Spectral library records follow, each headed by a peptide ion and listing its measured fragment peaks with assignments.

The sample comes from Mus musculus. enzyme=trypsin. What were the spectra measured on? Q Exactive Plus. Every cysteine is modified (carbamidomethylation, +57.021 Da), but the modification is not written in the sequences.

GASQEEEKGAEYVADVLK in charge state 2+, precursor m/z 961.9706
136.08[20.45] = imm. Y
147.11[42.80] = y1
185.09[11.07]
216.10[30.77] = b3
258.11[11.50] = int(QE)
260.20[53.45] = y2
286.14[22.08] = int(VAD)
326.14[12.27] = b4-18
337.15[10.76]
345.14[13.55] = int(SQE)
355.16[21.58]
359.26[29.80] = y3
369.14[10.05]
438.16[10.15]
449.20[11.11] = int(YVAD)
454.23[15.40]
455.18[6.20] = b5-18
456.17[10.91] = b5-17
473.20[15.28] = b5
474.18[5.90] = int(SQEE)
474.29[21.95] = y4
505.24[37.80]
545.33[30.93] = y5
558.74[12.12] = b11^2+
584.23[11.02] = b6-18
601.28[10.43]
640.28[20.19] = b12^2+
644.40[12.31] = y6
679.30[20.88]
689.81[13.07] = b13^2+
713.27[6.48] = b7-18
731.28[11.40] = b7
773.84[5.43] = b15-18^2+
782.84[21.42] = b15^2+
807.46[14.94] = y7
829.39[11.51]
834.39[6.36]
851.35[10.68]
859.38[13.35] = b8
897.94[19.52] = y16^2+
898.43[16.57]
916.40[11.52] = b9
936.50[16.36] = y8
952.97[12.97] = precursor-18^2+
953.46[16.49] = precursor-17^2+
987.44[15.73] = b10
1007.54[14.62] = y9
1064.56[90.95] = y10
1095.47[100.00]
1116.48[31.50] = b11
1192.65[39.52] = y11
1210.50[33.73]
1279.53[24.36] = b12
1280.56[5.93]
1321.70[24.80] = y12
1323.59[18.20]
1378.61[13.70] = b13
1449.64[5.73] = b14
1450.73[29.73] = y13
1452.65[24.23]
1551.69[11.98]
1564.67[37.59] = b15
1579.78[13.32] = y14
1663.73[14.27] = b16
Assignment confidence: almost certain

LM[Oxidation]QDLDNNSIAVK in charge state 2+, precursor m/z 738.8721
110.07[5.90]
120.08[4.49]
129.10[20.19] = y1-18
130.09[7.01] = y1-17
147.11[26.27] = y1
161.19[2.60]
169.13[6.29]
175.12[19.95]
176.29[2.75]
180.09[3.54]
180.10[100.00]
180.12[4.58]
197.13[6.71] = b2-64
209.80[2.70]
223.40[2.53]
229.16[11.28] = y2-17
233.94[2.93]
244.10[14.62]
246.18[6.57] = y2
251.15[4.37]
258.14[3.38]
261.13[29.72] = b2
271.18[4.51]
272.16[4.36] = int(SIA)
276.10[5.29] = int(M[Oxidation]Q)
317.22[18.62] = y3
320.13[2.88]
322.15[5.27]
327.17[3.88]
338.13[4.37]
350.15[3.38]
389.19[3.01] = b3
389.24[6.35]
391.13[5.01] = int(M[Oxidation]QD)
405.21[3.48]
413.24[11.74]
430.30[4.67] = y4
440.22[3.24]
465.14[2.64]
487.19[3.49] = b4-17
500.31[3.38] = y5-17
504.21[4.82] = b4
526.80[3.16]
529.05[2.84]
599.81[4.82] = y11-18^2+
623.82[3.04]
631.38[3.80] = y6
636.33[4.30]
643.28[3.00]
672.69[3.34]
674.35[3.44]
706.87[4.27] = precursor-64^2+
745.42[13.40] = y7
860.44[26.27] = y8
973.53[14.35] = y9
1088.55[21.85] = y10
1135.56[4.20]
1198.57[4.64]
1199.59[22.01] = y11-17
1216.62[32.93] = y11
1263.63[3.84]
1450.02[3.59]
Assignment confidence: almost certain

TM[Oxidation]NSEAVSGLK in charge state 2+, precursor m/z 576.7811
84.04[60.21] = imm. E-18
84.08[29.59] = imm. K-17
86.10[78.81] = imm. L/I
101.07[29.44]
110.07[49.71]
124.04[15.77]
129.10[58.89] = y1-18
130.09[24.44] = y1-17
136.08[15.82]
143.08[19.37]
147.11[63.28] = y1
150.05[36.33]
151.06[23.72]
157.10[37.79]
161.09[76.03]
167.08[17.09]
168.07[12.52]
171.08[12.92]
175.12[30.13]
181.06[15.37]
183.11[14.26]
185.09[36.62] = b2-64
189.09[43.97]
200.10[17.99]
200.14[76.51]
214.05[76.66]
226.08[13.59]
228.13[35.42]
242.15[21.30]
246.09[34.72]
249.09[62.21] = b2
260.20[82.13] = y2
297.12[15.31]
317.22[21.53] = y3
329.69[18.16]
347.16[13.37]
348.17[14.16]
359.17[40.87]
364.20[15.82]
375.22[18.55]
390.21[12.77]
402.16[13.01] = int(NSEA)
404.25[70.56] = y4
406.21[30.44]
474.29[19.09]
503.32[18.84] = y5
506.25[18.52]
518.26[13.02]
522.77[13.72]
528.29[30.20]
544.78[14.11] = precursor-64^2+
574.35[38.50] = y6
589.30[14.71]
676.39[81.88]
702.39[12.83]
703.40[24.93]
763.41[30.98]
790.43[43.70] = y8
811.40[28.98]
868.42[23.82]
874.43[25.12]
887.44[19.54] = y9-17
904.47[100.00] = y9
925.44[74.41]
Assignment confidence: almost certain

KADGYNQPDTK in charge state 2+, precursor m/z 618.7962
86.07[3.44]
86.10[5.44]
87.06[3.86] = imm. N
101.11[5.29] = a1
102.06[4.56]
129.10[100.00] = y1-18
129.11[3.81]
130.09[13.39] = y1-17
147.11[19.90] = y1
148.49[3.08]
175.11[3.77]
175.12[12.36]
182.13[3.81] = b2-18
185.13[3.30]
200.14[4.07] = b2
201.09[3.29]
213.09[12.61] = int(PD)
230.15[7.82] = y2-18
248.14[4.32]
248.16[59.67] = y2
257.16[5.51]
257.88[3.11]
258.14[4.90]
275.17[6.13]
314.14[6.22] = int(PDT)
315.17[7.19] = b3
344.14[5.07]
418.25[5.17]
442.23[6.20] = y4-18
460.24[43.63] = y4
469.13[6.05]
473.93[5.67]
475.37[3.59]
509.69[3.52]
513.06[10.85]
526.18[4.00]
527.20[3.32]
528.86[3.52]
535.25[7.23] = b5
544.91[4.65]
550.22[4.82]
551.21[4.12]
559.71[4.71]
567.08[6.29]
569.71[3.93]
571.28[4.78] = y5-17
575.28[15.45]
578.21[5.80]
579.57[5.70]
588.29[4.07] = y5
593.35[6.66]
604.75[5.75]
610.29[6.37] = precursor-17^2+
610.60[6.18]
649.27[3.60]
702.34[6.63] = y6
760.31[4.34] = b7-17
777.35[7.63] = b7
922.43[7.73] = y8
989.43[20.32] = b9
990.45[11.34]
1020.40[4.86]
1037.45[20.15] = y9
1108.50[22.75] = y10
Assignment confidence: almost certain